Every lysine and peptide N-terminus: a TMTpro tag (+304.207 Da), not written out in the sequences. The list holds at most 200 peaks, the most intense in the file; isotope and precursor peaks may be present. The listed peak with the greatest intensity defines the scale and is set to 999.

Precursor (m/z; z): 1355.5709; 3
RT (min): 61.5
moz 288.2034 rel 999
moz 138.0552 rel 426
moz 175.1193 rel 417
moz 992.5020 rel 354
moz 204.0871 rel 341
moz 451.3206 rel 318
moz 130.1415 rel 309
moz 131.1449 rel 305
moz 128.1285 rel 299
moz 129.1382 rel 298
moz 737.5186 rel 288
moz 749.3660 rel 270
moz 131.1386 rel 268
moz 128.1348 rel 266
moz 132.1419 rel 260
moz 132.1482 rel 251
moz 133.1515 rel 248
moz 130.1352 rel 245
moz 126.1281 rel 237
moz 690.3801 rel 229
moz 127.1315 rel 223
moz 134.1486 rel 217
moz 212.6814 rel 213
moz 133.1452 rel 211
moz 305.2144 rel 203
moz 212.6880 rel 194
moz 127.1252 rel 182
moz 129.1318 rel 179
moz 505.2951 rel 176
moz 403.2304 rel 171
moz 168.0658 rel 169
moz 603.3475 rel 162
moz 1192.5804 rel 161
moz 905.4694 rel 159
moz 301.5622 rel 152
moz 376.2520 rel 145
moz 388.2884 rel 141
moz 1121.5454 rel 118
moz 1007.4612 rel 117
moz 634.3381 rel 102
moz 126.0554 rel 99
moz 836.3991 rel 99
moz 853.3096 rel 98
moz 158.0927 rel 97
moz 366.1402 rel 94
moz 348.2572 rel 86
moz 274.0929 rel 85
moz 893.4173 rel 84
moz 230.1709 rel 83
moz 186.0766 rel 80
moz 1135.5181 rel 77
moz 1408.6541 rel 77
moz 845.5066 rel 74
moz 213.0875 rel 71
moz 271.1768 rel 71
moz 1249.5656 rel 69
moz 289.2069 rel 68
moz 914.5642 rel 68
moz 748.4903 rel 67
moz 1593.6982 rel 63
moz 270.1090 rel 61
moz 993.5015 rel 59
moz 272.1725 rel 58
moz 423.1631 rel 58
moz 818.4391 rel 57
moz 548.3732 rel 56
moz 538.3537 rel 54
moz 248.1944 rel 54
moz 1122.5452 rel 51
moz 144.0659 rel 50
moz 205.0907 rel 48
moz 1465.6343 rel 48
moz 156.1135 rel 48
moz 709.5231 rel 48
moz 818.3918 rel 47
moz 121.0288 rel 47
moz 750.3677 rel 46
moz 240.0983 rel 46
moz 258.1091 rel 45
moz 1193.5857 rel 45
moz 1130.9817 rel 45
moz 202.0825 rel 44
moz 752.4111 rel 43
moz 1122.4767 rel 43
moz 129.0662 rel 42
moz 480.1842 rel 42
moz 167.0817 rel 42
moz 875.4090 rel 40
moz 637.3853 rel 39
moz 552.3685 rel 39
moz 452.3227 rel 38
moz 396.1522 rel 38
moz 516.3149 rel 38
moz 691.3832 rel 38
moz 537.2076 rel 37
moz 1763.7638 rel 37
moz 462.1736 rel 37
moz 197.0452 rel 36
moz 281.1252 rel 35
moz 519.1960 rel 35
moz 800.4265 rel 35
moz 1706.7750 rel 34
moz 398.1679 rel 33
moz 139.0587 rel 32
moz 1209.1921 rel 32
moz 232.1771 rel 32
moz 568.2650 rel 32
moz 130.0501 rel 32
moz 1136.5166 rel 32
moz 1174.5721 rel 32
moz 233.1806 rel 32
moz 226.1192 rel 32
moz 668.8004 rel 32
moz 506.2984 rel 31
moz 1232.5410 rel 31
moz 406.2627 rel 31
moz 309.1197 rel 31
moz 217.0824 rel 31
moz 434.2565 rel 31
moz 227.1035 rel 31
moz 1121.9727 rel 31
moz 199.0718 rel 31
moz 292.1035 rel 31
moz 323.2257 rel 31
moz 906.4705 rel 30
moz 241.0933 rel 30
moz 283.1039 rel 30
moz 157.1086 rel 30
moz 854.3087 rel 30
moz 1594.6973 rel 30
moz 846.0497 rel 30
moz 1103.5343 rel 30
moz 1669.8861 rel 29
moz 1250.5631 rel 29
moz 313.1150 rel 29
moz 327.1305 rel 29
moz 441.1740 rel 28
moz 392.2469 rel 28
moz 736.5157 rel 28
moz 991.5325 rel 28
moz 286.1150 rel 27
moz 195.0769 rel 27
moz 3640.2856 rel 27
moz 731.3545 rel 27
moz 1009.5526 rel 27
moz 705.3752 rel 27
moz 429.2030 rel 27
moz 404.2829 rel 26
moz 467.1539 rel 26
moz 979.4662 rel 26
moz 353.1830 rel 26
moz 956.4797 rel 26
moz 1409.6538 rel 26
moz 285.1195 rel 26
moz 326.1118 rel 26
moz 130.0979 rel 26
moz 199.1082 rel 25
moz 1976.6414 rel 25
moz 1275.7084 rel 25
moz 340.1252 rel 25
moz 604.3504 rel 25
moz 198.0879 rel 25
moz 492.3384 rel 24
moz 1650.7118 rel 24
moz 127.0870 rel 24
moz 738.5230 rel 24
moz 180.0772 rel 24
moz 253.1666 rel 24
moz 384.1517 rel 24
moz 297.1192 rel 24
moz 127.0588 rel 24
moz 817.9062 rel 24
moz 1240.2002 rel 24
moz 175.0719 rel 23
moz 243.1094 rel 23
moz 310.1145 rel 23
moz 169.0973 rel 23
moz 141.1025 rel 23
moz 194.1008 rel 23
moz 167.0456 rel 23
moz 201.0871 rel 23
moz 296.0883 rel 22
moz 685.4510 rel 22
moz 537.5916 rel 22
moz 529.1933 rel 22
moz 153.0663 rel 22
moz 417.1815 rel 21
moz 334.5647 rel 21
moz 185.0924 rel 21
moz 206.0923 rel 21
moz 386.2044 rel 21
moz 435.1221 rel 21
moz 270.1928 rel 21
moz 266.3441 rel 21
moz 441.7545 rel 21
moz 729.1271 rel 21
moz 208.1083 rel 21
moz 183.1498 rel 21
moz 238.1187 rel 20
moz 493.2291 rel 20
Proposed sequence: AEEDSGNQNSEQIPDGGGGGGGGS[+79.9663]DSEAESSQSSLDLR - 0.95
Molecular formula: C149[13C]7H248N47[15N]2O76P
Calculated monoisotopic mass: 4063.6961 Da
Error: -1.3 ppm
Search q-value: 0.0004
From protein: E3 ubiquitin-protein ligase HECW1 (Hecw1, Q8K4P8)
Residues: 894-931
Neutral mass: 4063.691 Da
Fragment ions:
- 126.1281: reporter
- 127.1252: reporter
- 127.1315: reporter
- 128.1285: reporter
- 128.1348: reporter
- 129.1318: reporter
- 129.1382: reporter
- 130.1352: reporter
- 130.1415: reporter
- 131.1386: reporter
- 131.1449: reporter
- 132.1419: reporter
- 132.1482: reporter
- 133.1452: reporter
- 133.1515: reporter
- 134.1486: reporter
- 157.1086: y1-18
- 158.0927: y1-17
- 175.0719: int. SS
- 175.1193: y1
- 185.0924: int. PD-28
- 199.0718: int. SE-18
- 201.0871: int. EA
- 202.0825: int. NS
- 213.0875: int. PD
- 217.0824: int. SE
- 240.0983: int. EQ-18
- 243.1094: int. NQ
- 258.1091: int. EQ
- 270.1090: int. PDG
- 270.1928: y2-18
- 271.1768: y2-17
- 288.2034: y2
- 289.2069: y2+i
- 305.2144: whole tag
- 327.1305: int. PDGG
- 348.2572: a1
- 376.2520: b1
- 384.1517: int. PDGGG
- 386.2044: y3-17
- 403.2304: y3
- 441.1740: int. PDGGGG
- 505.2951: b2
- 506.2984: b2+i
- 516.3149: y4
- 603.3475: y5
- 604.3504: y5+i
- 634.3381: b3
- 690.3801: y6
- 691.3832: y6+i
- 731.3545: b4-18
- 749.3660: b4
- 750.3677: b4+i
- 800.4265: y7-18
- 818.3918: b5-18
- 818.4391: y7
- 836.3991: b5
- 875.4090: b6-18
- 893.4173: b6
- 905.4694: y8
- 906.4705: y8+i
- 979.4662: a7
- 992.5020: y9
- 993.5015: y9+i
- 1007.4612: b7
- 1103.5343: y10-18
- 1121.5454: y10
- 1122.5452: y10+i
- 1130.9817: y25-98(2+)
- 1135.5181: b8
- 1136.5166: b8+i
- 1174.5721: y11-18
- 1192.5804: y11
- 1193.5857: y11+i
- 1232.5410: b9-17
- 1249.5656: b9
- 1250.5631: b9+i
- 1408.6541: y13
- 1409.6538: y13+i
- 1465.6343: b11
- 1593.6982: b12
- 1594.6973: b12+i
- 1706.7750: b13
- 1763.7638: y18-98

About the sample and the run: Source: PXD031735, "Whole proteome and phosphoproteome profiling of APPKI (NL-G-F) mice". Derived from Mus musculus. Experimental condition: material: brain. The proteins underwent trypsin digestion. Measured on Q Exactive HF (HCD).